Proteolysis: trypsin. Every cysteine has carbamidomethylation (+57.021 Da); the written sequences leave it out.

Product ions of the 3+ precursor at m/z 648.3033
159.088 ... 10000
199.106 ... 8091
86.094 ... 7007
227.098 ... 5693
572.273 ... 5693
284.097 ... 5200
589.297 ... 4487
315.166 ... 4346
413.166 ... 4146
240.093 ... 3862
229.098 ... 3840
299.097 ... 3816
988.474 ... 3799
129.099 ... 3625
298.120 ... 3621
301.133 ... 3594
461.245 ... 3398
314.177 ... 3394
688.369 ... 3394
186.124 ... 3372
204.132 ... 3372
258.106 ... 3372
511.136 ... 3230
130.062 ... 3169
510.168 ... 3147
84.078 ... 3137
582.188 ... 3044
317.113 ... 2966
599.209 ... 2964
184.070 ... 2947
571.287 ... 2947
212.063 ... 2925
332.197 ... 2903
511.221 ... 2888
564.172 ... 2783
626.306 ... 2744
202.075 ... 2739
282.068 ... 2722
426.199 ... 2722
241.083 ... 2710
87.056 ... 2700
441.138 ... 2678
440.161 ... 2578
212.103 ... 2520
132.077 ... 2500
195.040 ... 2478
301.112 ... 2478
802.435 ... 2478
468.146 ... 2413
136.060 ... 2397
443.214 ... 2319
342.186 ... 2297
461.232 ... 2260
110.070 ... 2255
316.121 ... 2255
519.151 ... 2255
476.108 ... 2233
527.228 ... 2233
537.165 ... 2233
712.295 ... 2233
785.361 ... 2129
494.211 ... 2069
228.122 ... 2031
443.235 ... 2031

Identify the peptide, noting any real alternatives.
NNSNDALPEWNVQEQGK
Estimated confidence: 99%

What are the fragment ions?
204.132: y2
332.197: y3
461.232: y4
589.297: y5
688.369: y6
802.435: y7
988.474: y8
229.098: b2
316.121: b3
186.124: y2-18
315.166: y3-17
443.235: y4-18
571.287: y5-18
572.273: y5-17
785.361: y7-17
212.063: b2-17
298.120: b3-18
299.097: b3-17
599.209: b6-17
712.295: b7-17
87.056: a1
301.112: internal NDA
317.113: internal SND
527.228: internal PEWN
84.078: immonium K-17
86.094: immonium L/I

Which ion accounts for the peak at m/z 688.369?
The ion y6 accounts for m/z 688.369: the last 6 residues (VQEQGK), charge 1+.

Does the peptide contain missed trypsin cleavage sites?
Zero.

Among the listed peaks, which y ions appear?
y2, y3, y4, y5, y6, y7 and y8.